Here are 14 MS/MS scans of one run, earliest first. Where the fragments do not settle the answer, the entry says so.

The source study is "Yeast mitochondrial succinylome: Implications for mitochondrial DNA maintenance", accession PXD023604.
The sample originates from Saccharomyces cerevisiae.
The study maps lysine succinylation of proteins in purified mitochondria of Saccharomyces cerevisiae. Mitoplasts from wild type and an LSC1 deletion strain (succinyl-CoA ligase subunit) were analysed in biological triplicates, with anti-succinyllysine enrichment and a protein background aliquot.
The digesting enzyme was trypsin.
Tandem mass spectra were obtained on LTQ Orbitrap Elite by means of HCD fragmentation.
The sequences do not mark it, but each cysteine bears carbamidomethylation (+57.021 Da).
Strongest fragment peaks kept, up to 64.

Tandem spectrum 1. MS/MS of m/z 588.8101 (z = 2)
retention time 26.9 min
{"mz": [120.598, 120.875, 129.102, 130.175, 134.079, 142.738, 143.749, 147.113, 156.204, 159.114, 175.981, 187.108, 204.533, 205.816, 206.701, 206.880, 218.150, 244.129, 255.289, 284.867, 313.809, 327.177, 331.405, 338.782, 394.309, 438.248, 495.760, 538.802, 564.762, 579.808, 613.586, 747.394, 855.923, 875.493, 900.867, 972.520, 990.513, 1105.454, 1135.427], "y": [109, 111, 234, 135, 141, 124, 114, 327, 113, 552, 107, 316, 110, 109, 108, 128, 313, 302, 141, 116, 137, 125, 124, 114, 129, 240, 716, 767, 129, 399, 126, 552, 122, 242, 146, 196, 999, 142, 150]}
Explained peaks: y8 990.513 | y8++ 495.760 | a2 159.114 | y6 747.394 | p-H2O++ 579.808 | y1 147.113 | b2 187.108 | y2 218.150 | int. DK 244.129 | y7 875.493 | y7++ 438.248 | y1-H2O 129.102
Interpretation: SVDKTEK(succ)AAK (0.95)
Modified residues: succinylation on K7 | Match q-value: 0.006 | Order taken from the database: S1-V2, T5-A8

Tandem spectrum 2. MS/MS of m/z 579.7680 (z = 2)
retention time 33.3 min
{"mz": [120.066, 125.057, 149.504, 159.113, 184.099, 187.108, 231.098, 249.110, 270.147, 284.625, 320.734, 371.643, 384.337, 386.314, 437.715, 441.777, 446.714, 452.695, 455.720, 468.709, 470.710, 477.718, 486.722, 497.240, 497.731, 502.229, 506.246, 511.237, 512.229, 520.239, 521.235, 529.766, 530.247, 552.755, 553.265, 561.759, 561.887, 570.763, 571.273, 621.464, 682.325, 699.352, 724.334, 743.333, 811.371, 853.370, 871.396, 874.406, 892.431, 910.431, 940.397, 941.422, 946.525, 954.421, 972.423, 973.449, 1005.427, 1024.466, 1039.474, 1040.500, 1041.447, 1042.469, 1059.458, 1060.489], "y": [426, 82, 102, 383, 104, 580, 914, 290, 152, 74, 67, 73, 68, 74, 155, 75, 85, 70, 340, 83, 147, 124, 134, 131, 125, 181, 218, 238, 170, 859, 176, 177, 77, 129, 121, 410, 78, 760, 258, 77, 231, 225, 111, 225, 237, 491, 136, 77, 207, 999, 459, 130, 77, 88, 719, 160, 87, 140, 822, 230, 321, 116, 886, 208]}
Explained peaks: b7 910.431 | y2-H2O 231.098 | y8 1059.458 | b8++ 520.239 | b8 1039.474 | p-H2O++ 570.763 | y7 972.423 | b2 187.108 | y6-H2O 853.370 | y1 120.066 | a2 159.113 | b7++ 455.720 | y8-H2O 1041.447 | y2 249.110 | b8-H2O++ 511.237 | b6 682.325 | y5 743.333 | b7-H2O 892.431 | y8-H2O++ 521.235 | b3-H2O 270.147 | y6 871.396 | y7++ 486.722 | y7-H2O++ 477.718 | b5 553.265 | y7-H2O 954.421 | b7-H2O++ 446.714
Interpretation: VSTQHEK(succ)ET (0.99)
Modified residues: succinylation on K7 | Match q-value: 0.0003 | Order taken from the database: none

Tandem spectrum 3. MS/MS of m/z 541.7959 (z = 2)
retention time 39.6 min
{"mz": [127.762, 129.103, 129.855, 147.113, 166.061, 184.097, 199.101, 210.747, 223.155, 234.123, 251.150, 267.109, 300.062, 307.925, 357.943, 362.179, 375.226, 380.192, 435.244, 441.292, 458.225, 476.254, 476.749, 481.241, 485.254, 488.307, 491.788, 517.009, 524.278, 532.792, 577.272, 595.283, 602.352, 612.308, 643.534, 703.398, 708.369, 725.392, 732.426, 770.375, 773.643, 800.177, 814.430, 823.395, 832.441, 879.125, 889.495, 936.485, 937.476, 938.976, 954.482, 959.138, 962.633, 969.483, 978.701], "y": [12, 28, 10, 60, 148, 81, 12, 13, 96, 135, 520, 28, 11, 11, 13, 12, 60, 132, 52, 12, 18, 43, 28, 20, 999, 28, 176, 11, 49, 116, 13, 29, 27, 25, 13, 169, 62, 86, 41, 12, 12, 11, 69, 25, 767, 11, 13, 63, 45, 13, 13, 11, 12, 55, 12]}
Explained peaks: y7++ 485.254 | y6 832.441 | b2 251.150 | y5 703.398 | b3 380.192 | p-H2O++ 532.792 | a2 223.155 | y6-H2O 814.430 | b7 936.485 | b6 708.369 | y2 375.226 | y1 147.113 | y7-H2O++ 476.254 | b5 595.283 | y1-H2O 129.103 | y3 488.307 | int. HE 267.109 | y4 602.352 | b4 481.241 | int. ETNL 458.225 | b5-H2O 577.272 | b3-H2O 362.179
Interpretation: IHETNLK(succ)K (0.99)
Modified residues: succinylation on K7 | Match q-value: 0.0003 | Order taken from the database: none

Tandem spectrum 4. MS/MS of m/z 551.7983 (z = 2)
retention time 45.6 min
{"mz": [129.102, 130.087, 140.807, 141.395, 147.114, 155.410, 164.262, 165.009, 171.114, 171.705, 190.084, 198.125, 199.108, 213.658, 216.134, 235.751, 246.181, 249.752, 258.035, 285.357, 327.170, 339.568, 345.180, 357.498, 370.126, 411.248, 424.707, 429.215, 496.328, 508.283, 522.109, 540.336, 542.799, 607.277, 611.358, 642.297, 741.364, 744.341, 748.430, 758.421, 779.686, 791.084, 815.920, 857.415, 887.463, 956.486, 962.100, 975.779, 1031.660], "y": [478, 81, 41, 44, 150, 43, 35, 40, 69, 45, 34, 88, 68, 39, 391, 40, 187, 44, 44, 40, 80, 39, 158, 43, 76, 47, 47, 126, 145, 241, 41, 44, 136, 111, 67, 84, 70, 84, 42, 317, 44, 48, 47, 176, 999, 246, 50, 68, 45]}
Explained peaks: y7 887.463 | y1-H2O 129.102 | b2 216.134 | y6 758.421 | b8 956.486 | y8++ 508.283 | y2 246.181 | b7 857.415 | b3 345.180 | y1 147.114 | y4 496.328 | p-H2O++ 542.799 | b7++ 429.215 | b5 607.277 | b2-H2O 198.125 | b6 744.341 | y1-NH3 130.087 | b3-H2O 327.170 | b2-NH3 199.108 | y5 611.358
Interpretation: SKEFDHIVK (0.99)
Modified residues: none | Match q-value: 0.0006 | Order taken from the database: none

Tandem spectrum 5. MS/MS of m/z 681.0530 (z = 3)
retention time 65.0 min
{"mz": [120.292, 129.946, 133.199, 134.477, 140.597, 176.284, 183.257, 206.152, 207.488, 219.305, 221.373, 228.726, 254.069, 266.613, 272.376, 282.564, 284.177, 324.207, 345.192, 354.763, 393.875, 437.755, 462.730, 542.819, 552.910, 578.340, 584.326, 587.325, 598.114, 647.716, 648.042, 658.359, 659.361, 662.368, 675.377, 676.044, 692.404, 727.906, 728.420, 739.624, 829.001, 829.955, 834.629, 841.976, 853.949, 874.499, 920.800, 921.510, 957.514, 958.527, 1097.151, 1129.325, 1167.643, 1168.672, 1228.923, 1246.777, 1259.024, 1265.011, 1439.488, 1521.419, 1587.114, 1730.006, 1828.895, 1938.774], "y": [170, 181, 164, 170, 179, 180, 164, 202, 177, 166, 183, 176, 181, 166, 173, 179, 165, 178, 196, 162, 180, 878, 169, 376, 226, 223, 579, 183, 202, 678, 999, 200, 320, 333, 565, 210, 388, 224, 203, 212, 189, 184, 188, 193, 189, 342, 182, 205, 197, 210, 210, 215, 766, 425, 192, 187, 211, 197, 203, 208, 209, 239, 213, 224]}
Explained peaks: b8++ 437.755 | y10 1167.643 | y10++ 584.326 | p-NH3+++ 675.377 | b12++ 692.404 | b10++ 542.819 | b8 874.499 | b13++ 727.906 | b11++ 578.340 | y6 658.359 | y8 957.514 | b6++ 345.192 | y5 587.325
Interpretation: RAPHQVGKPIAK(succ)AINQGR (0.90)
Modified residues: succinylation on K12 | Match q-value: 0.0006 | Order taken from the database: R1-V6, G7-K8, P9-I10, I14-R18

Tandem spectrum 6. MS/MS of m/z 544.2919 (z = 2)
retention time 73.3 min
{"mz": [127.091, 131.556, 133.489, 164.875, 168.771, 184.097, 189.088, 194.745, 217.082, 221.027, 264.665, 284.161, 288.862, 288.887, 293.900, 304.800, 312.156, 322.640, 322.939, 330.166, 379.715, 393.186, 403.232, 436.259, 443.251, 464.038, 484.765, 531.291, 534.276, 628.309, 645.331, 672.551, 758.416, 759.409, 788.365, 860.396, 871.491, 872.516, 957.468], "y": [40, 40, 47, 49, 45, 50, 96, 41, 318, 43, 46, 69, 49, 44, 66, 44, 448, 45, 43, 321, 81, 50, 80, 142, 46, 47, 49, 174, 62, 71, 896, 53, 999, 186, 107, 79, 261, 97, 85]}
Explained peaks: y6 758.416 | y5 645.331 | b3-H2O 312.156 | b3 330.166 | b2 217.082 | y7 871.491 | y7++ 436.259 | a2 189.088 | y6++ 379.715 | y5-NH3 628.309 | b4 443.251
Interpretation: SEILQDVQR (0.90)
Modified residues: none | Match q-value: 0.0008 | Order taken from the database: S1-E2, Q5-R9

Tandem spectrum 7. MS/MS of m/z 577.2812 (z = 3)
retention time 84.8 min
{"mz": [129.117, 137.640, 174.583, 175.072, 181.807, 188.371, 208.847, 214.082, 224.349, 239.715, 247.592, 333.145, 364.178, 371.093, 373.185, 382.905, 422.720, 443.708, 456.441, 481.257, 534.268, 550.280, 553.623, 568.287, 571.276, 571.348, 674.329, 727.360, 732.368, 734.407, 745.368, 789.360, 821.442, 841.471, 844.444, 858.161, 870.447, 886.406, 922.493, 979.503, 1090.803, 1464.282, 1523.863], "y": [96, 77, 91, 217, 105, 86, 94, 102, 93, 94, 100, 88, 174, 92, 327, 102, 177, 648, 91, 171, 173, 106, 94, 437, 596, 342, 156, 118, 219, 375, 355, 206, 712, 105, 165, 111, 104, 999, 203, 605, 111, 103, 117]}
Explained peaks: y7 886.406 | y7++ 443.708 | p-H2O+++ 571.276 | b5 745.368 | b5++ 373.185 | y11++ 732.368 | y6 789.360 | b6++ 422.720 | b5-H2O++ 364.178 | y12+++ 534.268 | b6 844.444 | y5 674.329 | b5-H2O 727.360
Interpretation: EHLK(succ)HVPDSEWPR (0.90)
Modified residues: succinylation on K4 | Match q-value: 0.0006 | Order taken from the database: L3-H5, S9-R13
Further peaks fit a co-eluting peptide: SSGTSYPDVLK, 2+, precursor 577.29. Ions: b2 175.072 | y5 571.348 | y6 734.407 | y7 821.442 | y8 922.493

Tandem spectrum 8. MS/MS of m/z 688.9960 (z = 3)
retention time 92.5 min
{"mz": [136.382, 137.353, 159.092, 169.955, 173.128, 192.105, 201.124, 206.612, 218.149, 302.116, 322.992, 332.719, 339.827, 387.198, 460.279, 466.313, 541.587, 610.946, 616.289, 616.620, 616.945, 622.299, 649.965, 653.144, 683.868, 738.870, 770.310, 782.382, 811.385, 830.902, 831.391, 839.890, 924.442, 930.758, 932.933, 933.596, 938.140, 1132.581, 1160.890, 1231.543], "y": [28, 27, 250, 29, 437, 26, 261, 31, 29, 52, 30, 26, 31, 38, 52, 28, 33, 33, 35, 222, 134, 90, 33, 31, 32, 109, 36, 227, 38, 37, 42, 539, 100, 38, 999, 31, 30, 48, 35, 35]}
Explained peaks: y15++ 932.933 | y14++ 839.890 | a2 173.128 | b2 201.124 | imm. W 159.092 | y13++ 782.382 | y12++ 738.870 | int. WD 302.116 | y4 460.279 | y14-NH3++ 831.391 | b3 387.198 | y14-H2O++ 830.902 | b11-H2O 1231.543 | y2 218.149
Interpretation: SLWDSSEKDNSQK(succ)IEAK (0.60) or SLWDSSEK(succ)DNSQKIEAK (0.25) or something else (0.15)

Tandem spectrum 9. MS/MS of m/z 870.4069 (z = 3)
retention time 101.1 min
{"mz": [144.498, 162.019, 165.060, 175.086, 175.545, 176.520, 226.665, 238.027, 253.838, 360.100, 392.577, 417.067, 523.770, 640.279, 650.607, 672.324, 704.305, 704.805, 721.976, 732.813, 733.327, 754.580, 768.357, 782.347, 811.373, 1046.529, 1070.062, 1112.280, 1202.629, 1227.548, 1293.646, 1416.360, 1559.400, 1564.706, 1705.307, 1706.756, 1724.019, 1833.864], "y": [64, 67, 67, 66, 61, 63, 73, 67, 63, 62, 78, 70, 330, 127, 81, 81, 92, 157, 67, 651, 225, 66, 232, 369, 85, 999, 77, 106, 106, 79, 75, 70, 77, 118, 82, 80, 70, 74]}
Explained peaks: b9 1046.529 | b12++ 782.347 | b9++ 523.770
Interpretation: GNKCINLM(ox)VCK(succ)EDTHELLYR (0.50) or GNK(succ)CINLM(ox)VCKEDTHELLYR (0.10) or something else (0.40)

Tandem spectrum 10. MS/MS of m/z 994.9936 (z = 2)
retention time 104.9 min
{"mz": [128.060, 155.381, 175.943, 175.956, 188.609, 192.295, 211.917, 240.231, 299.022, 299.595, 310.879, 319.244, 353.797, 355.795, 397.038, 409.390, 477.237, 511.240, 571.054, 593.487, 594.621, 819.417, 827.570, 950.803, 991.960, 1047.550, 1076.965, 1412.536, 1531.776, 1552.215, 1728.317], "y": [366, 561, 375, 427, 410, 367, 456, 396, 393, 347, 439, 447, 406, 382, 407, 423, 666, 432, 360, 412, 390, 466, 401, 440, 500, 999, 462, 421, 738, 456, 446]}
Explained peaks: y9 1047.550 | y13 1531.776 | y5 477.237 | y8 819.417
Interpretation: SQELQENIK(succ)TLQDASGK (0.85) or something else (0.15)
Modified residues: succinylation on K9 | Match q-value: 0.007 | Order taken from the database: S1-L4, Q5-I8, T10-Q12, D13-K17

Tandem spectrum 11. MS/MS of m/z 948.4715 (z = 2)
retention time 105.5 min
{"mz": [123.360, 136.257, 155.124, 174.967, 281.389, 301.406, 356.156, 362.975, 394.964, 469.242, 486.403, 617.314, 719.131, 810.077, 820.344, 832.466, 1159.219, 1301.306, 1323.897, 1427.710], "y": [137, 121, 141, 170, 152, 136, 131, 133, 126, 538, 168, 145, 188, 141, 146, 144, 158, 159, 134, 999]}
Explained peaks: y12 1427.710 | b5 469.242 | b4 356.156
Interpretation: NPSGLPDSPLNDNSK(succ)IK (0.55) or NPSGLPDSPLNDNSKIK(succ) (0.05) or something else (0.40)

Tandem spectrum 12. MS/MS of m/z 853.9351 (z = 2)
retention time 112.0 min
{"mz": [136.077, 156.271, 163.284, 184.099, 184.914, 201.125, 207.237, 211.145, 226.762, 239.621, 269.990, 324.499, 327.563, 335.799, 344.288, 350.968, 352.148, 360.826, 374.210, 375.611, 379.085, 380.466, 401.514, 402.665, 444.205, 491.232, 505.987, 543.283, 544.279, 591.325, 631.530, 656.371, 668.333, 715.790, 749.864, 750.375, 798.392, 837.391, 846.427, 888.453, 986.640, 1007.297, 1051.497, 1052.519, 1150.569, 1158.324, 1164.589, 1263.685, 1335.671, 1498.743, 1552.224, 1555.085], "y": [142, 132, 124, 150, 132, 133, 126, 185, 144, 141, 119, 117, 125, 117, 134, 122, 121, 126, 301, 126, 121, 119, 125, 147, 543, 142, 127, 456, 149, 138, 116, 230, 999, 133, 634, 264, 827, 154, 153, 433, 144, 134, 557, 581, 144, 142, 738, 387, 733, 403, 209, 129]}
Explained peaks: y10 1164.589 | y9 1051.497 | b3 444.205 | b4 543.283 | y8 888.453 | y11 1263.685 | b5 656.371 | imm. Y 136.077
Interpretation: NTK(succ)VIYGELVEGER (0.90)
Modified residues: succinylation on K3 | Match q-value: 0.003 | Order taken from the database: N1-K3, G7-R14

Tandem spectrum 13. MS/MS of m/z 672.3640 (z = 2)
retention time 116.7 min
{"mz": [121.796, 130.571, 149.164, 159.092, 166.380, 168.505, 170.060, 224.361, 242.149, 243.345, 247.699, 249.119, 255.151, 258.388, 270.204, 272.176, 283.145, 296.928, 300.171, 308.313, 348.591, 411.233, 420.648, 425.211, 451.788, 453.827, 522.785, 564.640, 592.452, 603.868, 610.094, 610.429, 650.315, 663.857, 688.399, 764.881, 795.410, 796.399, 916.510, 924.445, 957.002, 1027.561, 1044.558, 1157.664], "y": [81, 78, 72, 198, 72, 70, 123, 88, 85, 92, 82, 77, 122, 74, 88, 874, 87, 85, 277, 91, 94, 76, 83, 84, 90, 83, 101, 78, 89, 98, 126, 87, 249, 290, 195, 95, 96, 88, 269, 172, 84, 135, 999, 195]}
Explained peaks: y8 1044.558 | a2 272.176 | p-NH3++ 663.857 | b2 300.171 | y7 916.510 | imm. W 159.092 | y9 1157.664 | y5 688.399 | y8++ 522.785
Interpretation: WIQDIKEIAK(succ) (0.70) or WIQDIK(succ)EIAK (0.15)

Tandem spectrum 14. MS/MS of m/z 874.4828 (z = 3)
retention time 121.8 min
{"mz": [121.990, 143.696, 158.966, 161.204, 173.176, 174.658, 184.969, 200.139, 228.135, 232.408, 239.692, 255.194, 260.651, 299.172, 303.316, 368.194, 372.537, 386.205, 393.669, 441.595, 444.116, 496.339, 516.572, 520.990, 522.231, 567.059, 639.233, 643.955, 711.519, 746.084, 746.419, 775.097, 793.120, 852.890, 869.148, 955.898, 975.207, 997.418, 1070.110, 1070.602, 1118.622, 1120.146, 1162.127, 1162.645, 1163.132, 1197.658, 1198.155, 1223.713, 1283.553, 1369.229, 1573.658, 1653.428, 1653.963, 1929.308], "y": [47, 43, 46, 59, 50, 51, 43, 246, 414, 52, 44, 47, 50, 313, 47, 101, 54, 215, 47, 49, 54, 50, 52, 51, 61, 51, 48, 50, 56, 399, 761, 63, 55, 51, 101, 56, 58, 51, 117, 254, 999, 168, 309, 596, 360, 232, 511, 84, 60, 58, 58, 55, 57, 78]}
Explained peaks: y19++ 1118.622 | y21++ isotope 1198.155 | b2 228.135 | b3 299.172 | a2 200.139 | y21++ 1197.658 | b4 386.205 | b4-H2O 368.194 | y20+++ 775.097
Interpretation: NLASPPNNPIYGLELKSTIPVK(succ)R (0.35) or NLASPPNNPIYGLELK(succ)STIPVKR (0.25) or something else (0.40)